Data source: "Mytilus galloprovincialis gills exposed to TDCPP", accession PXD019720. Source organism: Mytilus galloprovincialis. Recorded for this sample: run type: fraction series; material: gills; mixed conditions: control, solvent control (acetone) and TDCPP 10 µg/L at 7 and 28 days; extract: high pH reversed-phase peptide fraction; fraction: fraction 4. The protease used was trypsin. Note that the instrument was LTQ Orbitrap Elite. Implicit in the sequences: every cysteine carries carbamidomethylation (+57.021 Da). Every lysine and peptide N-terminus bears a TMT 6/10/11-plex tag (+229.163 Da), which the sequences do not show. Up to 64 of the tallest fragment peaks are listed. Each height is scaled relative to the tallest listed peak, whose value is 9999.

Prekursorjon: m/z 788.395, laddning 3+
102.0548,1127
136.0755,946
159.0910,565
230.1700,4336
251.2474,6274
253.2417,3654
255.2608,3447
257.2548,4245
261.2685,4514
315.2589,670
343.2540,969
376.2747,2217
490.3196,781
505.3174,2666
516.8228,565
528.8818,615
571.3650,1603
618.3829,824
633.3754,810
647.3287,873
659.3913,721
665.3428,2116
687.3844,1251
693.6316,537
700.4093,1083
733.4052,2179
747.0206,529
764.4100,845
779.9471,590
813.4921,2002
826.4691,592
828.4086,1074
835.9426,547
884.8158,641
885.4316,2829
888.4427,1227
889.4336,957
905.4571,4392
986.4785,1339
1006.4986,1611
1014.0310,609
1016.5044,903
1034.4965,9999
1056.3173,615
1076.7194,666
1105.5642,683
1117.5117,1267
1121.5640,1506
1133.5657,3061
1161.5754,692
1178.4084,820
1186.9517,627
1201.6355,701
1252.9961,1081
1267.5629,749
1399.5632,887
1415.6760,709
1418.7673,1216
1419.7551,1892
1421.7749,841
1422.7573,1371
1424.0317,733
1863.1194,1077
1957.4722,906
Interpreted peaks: 102.0548 immonium E | 136.0755 immonium Y | 230.1700 tag ion | 376.2747 y1 | 490.3196 b2 | 505.3174 y2 | 618.3829 b3 | 665.3428 y3 | 733.4052 b4 | 828.4086 y4 | 885.4316 y5 | 905.4571 b6 | 986.4785 y6 | 1006.4986 a7 | 1034.4965 b7 | 1105.5642 a8 | 1117.5117 y7 | 1133.5657 b8
Peptide matches:
1. FLQDGDEVIMTGYCEK | 99%
PTMs: only the fixed ones; Formula: C98[13C]8H165N21[15N]2O33S2; Monoisotopic mass: 2362.1591 Da; Explained intensity: 42%; Cleavages seen: 13 of 15; Protein match: Fumarylacetoacetase (MGAL_10B012253, A0A8B6HBA9); Residues: 388-403; Precursor neutral mass: 2362.163 Da